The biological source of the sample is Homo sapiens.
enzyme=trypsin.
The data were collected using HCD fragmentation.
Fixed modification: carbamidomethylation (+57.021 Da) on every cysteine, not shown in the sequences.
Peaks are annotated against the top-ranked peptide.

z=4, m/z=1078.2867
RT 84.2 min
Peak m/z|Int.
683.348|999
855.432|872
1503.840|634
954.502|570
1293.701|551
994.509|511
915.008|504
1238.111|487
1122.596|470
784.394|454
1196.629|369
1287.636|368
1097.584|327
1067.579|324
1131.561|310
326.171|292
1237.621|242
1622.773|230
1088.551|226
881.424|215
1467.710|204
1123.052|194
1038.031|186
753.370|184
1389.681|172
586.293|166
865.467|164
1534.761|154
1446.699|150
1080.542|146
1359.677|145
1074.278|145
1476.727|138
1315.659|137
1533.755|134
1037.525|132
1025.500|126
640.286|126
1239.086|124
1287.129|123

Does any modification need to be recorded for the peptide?
Yes, namely carbamylation on the N-terminus.

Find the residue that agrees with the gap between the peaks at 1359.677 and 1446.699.
The gap is 87.022, which matches serine (S), residue mass 87.032.

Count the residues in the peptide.
Peptide length = 37 residues.

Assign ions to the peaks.
586.293	y5
683.348	y6
784.394	y7
855.432	y8
954.502	y9
1067.579	y10
1196.629	y11
1359.677	y12
1446.699	y13
1533.755	y14
640.286	b4
753.370	b5
881.424	b6
994.509	b7
1122.596	b8
1037.525	b16++
1131.561	b18++
1237.621	b20++
1287.129	b21++
1315.659	b22++
1123.052	b18-NH3++
1467.710	b25-NH3++
1038.031	b16++ 13C
1287.636	b21++ 13C
1534.761	y14 13C

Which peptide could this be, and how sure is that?
  [Carbamyl]-NYYRIQLKPEQFSSYLTSPDVGFSSYELVATPHNTSK | 99%

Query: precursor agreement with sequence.
Error +4.9 ppm vs. calculated m/z 1078.2815.

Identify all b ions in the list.
b4, b5, b6, b7, b8, b16, b18, b20, b21 and b22.

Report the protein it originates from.
7SK snRNA methylphosphate capping enzyme (MEPCE, Q7L2J0), residues 636 to 672.